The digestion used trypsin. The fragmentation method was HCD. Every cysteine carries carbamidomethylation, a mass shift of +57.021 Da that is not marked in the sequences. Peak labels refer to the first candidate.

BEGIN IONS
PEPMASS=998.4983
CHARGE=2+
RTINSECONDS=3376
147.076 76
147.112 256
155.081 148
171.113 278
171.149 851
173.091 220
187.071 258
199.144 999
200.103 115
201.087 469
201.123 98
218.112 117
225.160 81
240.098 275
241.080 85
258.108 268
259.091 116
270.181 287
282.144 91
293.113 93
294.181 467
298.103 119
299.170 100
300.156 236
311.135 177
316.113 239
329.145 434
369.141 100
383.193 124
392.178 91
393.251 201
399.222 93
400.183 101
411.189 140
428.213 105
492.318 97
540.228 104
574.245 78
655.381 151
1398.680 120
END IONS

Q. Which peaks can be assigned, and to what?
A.
y1	147.112
int VA	171.113
a2	171.149
int AE-CO	173.091
int GE	187.071
b2	199.144
int QA	200.103
int AE	201.087
int EQ-H2O	240.098
int EE-H2O	241.080
int EQ	258.108
int EE	259.091
b3	270.181
int VAE-H2O	282.144
int EY	293.113
y2	294.181
int GEE-H2O	298.103
int VAE	300.156
int AEQ-H2O	311.135
int GEE	316.113
int AEQ	329.145
int EYV	392.178
y3	393.251
b4	399.222
int AEQA	400.183
int VAEQ	428.213
y4	492.318
y5	655.381
y12	1398.680

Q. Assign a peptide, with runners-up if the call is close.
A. VVAEQAGEEEGLEYVVFK
Match confidence: 99%
Lower-ranked matches: none

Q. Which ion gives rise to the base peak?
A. At m/z 199.144: b2, corresponding to the first 2 residues (VV), charge 1+.

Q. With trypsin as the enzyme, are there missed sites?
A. There are none.

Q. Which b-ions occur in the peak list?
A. b2, b3 and b4.